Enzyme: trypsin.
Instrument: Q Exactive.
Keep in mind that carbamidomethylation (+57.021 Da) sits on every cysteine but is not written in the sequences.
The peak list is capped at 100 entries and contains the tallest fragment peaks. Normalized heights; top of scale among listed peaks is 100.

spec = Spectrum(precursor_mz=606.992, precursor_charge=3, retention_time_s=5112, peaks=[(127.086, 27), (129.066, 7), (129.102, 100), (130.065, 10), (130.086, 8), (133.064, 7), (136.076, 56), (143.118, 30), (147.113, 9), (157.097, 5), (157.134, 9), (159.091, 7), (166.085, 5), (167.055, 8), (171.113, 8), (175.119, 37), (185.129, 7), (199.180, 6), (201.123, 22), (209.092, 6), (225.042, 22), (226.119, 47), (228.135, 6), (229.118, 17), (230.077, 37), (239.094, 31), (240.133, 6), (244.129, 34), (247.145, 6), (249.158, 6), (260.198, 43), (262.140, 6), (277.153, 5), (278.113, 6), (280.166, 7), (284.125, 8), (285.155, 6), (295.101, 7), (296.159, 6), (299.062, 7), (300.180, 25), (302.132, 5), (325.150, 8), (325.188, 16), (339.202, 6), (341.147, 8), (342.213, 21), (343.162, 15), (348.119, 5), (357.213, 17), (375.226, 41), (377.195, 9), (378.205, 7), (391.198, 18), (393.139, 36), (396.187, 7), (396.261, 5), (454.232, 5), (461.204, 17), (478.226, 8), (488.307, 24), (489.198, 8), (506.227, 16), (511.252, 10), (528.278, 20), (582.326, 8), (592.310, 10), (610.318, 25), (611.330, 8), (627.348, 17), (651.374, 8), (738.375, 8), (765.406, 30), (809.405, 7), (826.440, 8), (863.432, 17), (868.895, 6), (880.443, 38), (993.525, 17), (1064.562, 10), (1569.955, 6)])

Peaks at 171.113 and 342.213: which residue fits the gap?
The gap amounts to 171.100; the matching residue is lysine (K) with carbamylation at residue mass 171.101.

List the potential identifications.
GLK[+43.0058]EGVQALDNYLDKL [0.90]

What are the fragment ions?
260.198 = y2, 375.226 = y3, 488.307 = y4, 651.374 = y5, 765.406 = y6, 880.443 = y7, 993.525 = y8, 1064.562 = y9, 171.113 = b2, 342.213 = b3, 528.278 = b5, 627.348 = b6, 378.205 = b7^2+, 826.440 = b8, 357.213 = y3-18, 325.188 = b3-17, 454.232 = b4-17, 511.252 = b5-17, 610.318 = b6-17, 738.375 = b7-17, 809.405 = b8-17, 143.118 = a2, 285.155 = int. GVQ, 343.162 = int. LDN, 391.198 = int. NYL, 393.139 = int. DNY, 506.227 = int. LDNY, 136.076 = Imm-Y

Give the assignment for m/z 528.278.
What appears at m/z 528.278 is b5, namely the first 5 residues (GLKEG), charge 1+.

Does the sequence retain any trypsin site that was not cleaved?
1 missed: after K15.

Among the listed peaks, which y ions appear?
y2, y3, y4, y5, y6, y7, y8 and y9.

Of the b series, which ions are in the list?
b2, b3, b5, b6, b7 and b8.